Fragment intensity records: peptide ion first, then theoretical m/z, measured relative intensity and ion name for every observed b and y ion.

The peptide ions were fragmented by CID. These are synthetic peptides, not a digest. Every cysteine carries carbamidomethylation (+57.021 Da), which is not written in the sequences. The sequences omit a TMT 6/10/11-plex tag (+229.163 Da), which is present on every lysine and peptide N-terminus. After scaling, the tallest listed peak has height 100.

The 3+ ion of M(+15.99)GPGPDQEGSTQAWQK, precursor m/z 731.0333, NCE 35
345.710	11	y3 2+
376.276	69	y1
377.206	25	b1
381.229	6	y4 2+
434.227	6	b2
445.258	6	y5 2+
495.782	11	y6 2+
504.334	81	y2
531.280	6	b3
539.298	6	y7 2+
567.809	8	y8 2+
588.301	14	b4
632.330	11	y9 2+
685.354	25	b5
690.414	100	y3
696.359	22	y10 2+
753.873	6	y11 2+
761.451	44	y4
800.381	14	b6
802.399	8	y12 2+
830.910	8	y13 2+
879.436	8	y14 2+
889.509	11	y5
907.947	6	y15 2+
928.440	14	b7
990.557	6	y6
1057.482	19	b8
1114.504	8	b9
1134.610	6	y8
1201.536	6	b10
1302.583	8	b11
1430.642	6	b12
1501.679	6	b13

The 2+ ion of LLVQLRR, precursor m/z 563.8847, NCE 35
175.119	28	y1
331.220	1	y2
343.254	8	b1
444.304	1	y3
456.338	7	b2
476.829	15	b6 2+
572.363	3	y4
671.431	5	y5
683.465	6	b4
784.515	5	y6
796.549	8	b5
952.651	100	b6

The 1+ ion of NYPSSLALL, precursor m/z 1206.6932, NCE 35
344.213	3	b1
507.276	23	b2
604.329	2	b3
691.361	6	b4
700.424	6	y7
778.393	20	b5
863.487	19	y8
891.477	43	b6
962.514	88	b7
1075.599	100	b8

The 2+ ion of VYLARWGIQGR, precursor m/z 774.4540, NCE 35
329.239	18	b1
360.199	3	y3
473.283	9	y4
492.302	15	b2
528.807	3	y9 2+
530.305	15	y5
605.386	12	b3
610.338	9	y10 2+
658.887	12	b9 2+
676.423	12	b4
687.398	26	b10 2+
716.384	26	y6
832.524	12	b5
943.522	6	y8
1018.604	12	b6
1056.606	3	y9
1075.625	100	b7
1188.709	6	b8
1219.669	6	y10
1316.768	6	b9
1373.789	26	b10

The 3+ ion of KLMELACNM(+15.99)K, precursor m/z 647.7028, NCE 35
376.276	11	y1
416.280	11	b3 2+
480.801	44	b4 2+
523.311	22	y2
537.343	67	b5 2+
572.862	100	b6 2+
621.298	22	y8 2+
637.354	11	y3
652.877	11	b7 2+
709.899	33	b8 2+
797.385	22	y4
868.422	11	y5

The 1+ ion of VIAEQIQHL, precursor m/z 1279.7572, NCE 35
442.323	6	b2
513.360	7	b3
638.362	2	y5
642.402	19	b4
767.405	3	y6
770.461	63	b5
838.442	7	y7
883.545	64	b6
951.526	9	y8
1011.604	100	b7
1148.662	70	b8

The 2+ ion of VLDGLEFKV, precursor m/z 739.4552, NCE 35
329.239	17	b1
442.323	11	b2
475.344	8	y2
557.350	100	b3
614.371	6	b4
622.413	22	y3
680.916	40	b8 2+
727.455	8	b5
751.455	9	y4
856.498	17	b6
864.539	3	y5
921.561	92	y6
1003.566	6	b7
1036.588	16	y7
1149.672	21	y8

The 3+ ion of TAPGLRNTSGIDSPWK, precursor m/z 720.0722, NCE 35
330.208	4	y3 2+
331.218	6	b1
376.276	22	y1
402.255	11	b2
413.261	7	b6 2+
470.282	3	b7 2+
499.308	2	b3
520.806	2	b8 2+
556.329	2	b4
562.355	12	y2
564.322	4	b9 2+
592.833	6	b10 2+
649.375	10	b11 2+
659.408	24	y3
667.351	3	y10 2+
669.413	7	b5
706.888	100	b12 2+
745.402	8	y11 2+
746.440	100	y4
750.404	12	b13 2+
798.931	3	b14 2+
801.944	1	y12 2+
830.454	2	y13 2+
861.467	10	y5
878.981	22	y14 2+
891.970	4	b15 2+
914.499	11	y15 2+
974.551	2	y6
1031.572	3	y7
1118.604	2	y8
1184.658	1	b10
1219.652	1	y9
1333.695	2	y10
1412.770	4	b12
1499.802	1	b13

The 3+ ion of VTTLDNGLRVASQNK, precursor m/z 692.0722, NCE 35
329.239	7	b1
376.276	6	y1
430.286	3	b2
490.319	4	y2
516.312	1	y7 2+
531.334	3	b3
572.854	3	y8 2+
600.351	6	b9 2+
601.364	13	y9 2+
618.377	3	y3
644.418	5	b4
649.885	10	b10 2+
658.386	100	y10 2+
705.409	5	y4
715.899	3	y11 2+
759.445	41	b5
772.441	3	y12 2+
776.446	7	y5
792.949	1	b13 2+
822.965	5	y13 2+
849.970	3	b14 2+
873.488	26	b6
875.515	8	y6
930.509	3	b7
1043.593	2	b8